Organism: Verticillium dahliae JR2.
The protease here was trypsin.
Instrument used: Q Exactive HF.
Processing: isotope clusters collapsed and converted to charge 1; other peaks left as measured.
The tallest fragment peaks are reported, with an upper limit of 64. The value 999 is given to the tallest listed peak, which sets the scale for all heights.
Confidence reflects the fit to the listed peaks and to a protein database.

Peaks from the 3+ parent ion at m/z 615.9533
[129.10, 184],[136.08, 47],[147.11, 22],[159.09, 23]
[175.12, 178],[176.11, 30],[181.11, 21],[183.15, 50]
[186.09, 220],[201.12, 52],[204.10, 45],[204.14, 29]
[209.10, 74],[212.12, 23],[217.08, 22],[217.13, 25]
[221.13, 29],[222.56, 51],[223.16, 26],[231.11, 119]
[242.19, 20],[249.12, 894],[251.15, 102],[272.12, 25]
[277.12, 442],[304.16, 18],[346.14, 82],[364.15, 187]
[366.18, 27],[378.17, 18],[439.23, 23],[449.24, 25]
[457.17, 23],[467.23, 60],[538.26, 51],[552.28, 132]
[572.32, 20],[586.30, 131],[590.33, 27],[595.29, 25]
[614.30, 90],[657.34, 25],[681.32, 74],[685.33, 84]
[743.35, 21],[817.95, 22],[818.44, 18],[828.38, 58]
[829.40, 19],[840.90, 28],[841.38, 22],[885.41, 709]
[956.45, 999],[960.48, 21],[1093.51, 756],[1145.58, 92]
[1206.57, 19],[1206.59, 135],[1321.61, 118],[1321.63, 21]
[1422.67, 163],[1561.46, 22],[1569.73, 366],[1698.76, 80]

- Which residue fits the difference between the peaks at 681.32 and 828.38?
  Peak-to-peak difference 147.06; matches phenylalanine (F), residue mass 147.07.

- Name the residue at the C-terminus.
  Arginine, symbol R.

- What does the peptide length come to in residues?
  15 residues long.

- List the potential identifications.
  FEFTDLHAGFETFER
Confidence: high

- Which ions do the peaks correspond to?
  y1 at 175.12 | internal HA-CO at 181.11 | internal HA at 209.10 | internal TD at 217.08 | internal LH-CO at 223.16 | a2 at 249.12 | internal LH at 251.15 | b2 at 277.12 | y2 at 304.16 | internal FTD-H2O at 346.14 | internal FTD at 364.15 | internal DLH at 366.18 | internal EFT at 378.17 | internal TDLH at 467.23 | y9-H2O^2 at 538.26 | y4 at 552.28 | y10-NH3^2 at 595.29 | y5 at 681.32 | y6 at 828.38 | y14-H2O^2 at 840.90 | y14-NH3^2 at 841.38 | y7 at 885.41 | y8 at 956.45 | y9 at 1093.51 | y10 at 1206.59 | y11 at 1321.61 | y12 at 1422.67 | y13 at 1569.73 | y14 at 1698.76

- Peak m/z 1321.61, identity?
  The m/z 1321.61 peak is y11, meaning the last 11 residues (DLHAGFETFER), charge 1+.